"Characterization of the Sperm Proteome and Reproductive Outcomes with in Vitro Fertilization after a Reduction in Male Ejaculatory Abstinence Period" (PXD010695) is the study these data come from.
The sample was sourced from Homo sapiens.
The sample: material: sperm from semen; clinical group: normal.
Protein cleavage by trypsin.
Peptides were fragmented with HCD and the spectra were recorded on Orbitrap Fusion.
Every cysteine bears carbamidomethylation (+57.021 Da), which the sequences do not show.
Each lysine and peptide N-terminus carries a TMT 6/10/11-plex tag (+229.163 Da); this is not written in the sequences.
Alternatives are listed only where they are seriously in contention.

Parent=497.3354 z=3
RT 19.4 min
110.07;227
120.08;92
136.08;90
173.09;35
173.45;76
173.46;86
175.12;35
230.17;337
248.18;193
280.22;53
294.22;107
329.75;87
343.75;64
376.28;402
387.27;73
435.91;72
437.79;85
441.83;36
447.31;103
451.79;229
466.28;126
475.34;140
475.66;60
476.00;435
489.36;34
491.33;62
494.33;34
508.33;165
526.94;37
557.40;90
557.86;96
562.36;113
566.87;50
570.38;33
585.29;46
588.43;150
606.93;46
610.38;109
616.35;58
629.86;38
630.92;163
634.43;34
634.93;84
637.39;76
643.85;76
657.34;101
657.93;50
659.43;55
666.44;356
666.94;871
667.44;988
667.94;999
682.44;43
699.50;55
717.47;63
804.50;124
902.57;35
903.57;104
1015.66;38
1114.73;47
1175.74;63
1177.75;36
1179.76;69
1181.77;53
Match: KVSELVK
Probability correct: 99%
Theoretical neutral mass: 1488.9848 Da | Precursor mass error: -0.3 ppm | Intensity explained: 24% | Species: Homo sapiens | Precursor neutral mass: 1488.984 Da
Ions assigned: y1 376.28, y2 475.34, y3 588.43, y4 717.47, y5 804.50, y6 903.57, b1++ 294.22, b2++ 343.75, b3++ 387.27, b4 902.57, b4++ 451.79, b5 1015.66, b5++ 508.33, b6 1114.73, prec-H2O+++ 491.33, whole tag 230.17